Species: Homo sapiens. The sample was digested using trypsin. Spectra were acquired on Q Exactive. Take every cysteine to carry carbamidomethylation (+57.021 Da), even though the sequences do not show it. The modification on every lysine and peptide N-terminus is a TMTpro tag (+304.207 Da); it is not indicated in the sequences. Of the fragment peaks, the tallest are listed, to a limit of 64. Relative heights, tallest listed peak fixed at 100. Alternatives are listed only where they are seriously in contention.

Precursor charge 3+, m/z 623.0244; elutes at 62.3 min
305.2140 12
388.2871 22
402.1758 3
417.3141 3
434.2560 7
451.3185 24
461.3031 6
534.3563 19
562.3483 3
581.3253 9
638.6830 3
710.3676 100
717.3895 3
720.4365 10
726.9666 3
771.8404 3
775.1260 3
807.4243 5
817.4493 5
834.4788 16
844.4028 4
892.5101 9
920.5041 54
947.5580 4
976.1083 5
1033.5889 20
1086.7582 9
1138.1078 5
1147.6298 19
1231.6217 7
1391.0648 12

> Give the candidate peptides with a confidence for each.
{"EFEPLPNWVK": "confident"}

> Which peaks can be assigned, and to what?
mz,ion
710.3676,b3
920.5041,b5
451.3185,y1
305.2140,tag ion
581.3253,b2
892.5101,a5
434.2560,b1
807.4243,b4
947.5580,y5

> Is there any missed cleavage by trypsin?
None present.

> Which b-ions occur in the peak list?
b1, b2, b3, b4 and b5.